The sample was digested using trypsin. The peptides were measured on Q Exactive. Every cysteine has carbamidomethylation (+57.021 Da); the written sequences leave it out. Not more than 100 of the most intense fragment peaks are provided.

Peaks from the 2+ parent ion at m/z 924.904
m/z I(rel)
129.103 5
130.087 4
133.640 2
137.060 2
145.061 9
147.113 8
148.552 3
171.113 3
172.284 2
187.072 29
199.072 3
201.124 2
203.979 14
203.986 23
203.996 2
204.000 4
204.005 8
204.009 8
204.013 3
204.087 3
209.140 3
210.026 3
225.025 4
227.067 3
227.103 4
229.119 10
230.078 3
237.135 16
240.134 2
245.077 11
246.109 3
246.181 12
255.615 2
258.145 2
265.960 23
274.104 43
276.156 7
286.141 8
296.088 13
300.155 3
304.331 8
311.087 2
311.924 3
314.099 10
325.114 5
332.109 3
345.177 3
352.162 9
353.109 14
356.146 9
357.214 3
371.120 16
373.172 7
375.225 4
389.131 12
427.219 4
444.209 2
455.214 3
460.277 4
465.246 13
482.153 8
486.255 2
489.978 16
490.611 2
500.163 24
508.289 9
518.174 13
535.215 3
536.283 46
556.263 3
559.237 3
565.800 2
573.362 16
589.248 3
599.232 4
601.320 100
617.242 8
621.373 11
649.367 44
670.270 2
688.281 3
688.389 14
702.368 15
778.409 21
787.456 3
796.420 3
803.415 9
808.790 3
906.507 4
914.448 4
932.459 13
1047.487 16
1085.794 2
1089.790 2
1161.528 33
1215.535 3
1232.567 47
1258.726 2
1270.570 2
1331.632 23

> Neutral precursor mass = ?
1847.793 Da [(m/z − 1.00728) × 2].

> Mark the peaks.
y1 = 147.113 | y2 = 246.181 | y3 = 375.225 | y5 = 601.320 | y6 = 702.368 | y7 = 803.415 | y8 = 932.459 | y9 = 1047.487 | y10 = 1161.528 | y11 = 1232.567 | y12 = 1331.632 | b2 = 245.077 | b3 = 332.109 | b4 = 389.131 | b5 = 518.174 | b6 = 617.242 | b7 = 688.281 | y1-H2O = 129.103 | y1-NH3 = 130.087 | y3-H2O = 357.214 | y4-H2O = 486.255 | y8-H2O = 914.448 | y11-NH3 = 1215.535 | b2-H2O = 227.067 | b3-H2O = 314.099 | b4-H2O = 371.120 | b5-H2O = 500.163 | b6-H2O = 599.232 | b7-H2O = 670.270 | a6 = 589.248 | SG internal = 145.061 | VA internal = 171.113 | GE internal = 187.072 | EV-CO internal = 201.124 | PE internal = 227.103 | EV internal = 229.119 | ND internal = 230.078 | SGE internal = 274.104 | GEV internal = 286.141 | EVA internal = 300.155 | PEE internal = 356.146 | SGEV internal = 373.172 | PEEV internal = 455.214

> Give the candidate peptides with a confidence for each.
EDSGEVANDETTPEEVK, probability 0.99

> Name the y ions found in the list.
y1, y2, y3, y5, y6, y7, y8, y9, y10, y11 and y12.

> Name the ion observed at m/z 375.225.
The annotation at m/z 375.225 is y3, which stands for the last 3 residues (EVK), charge 1+.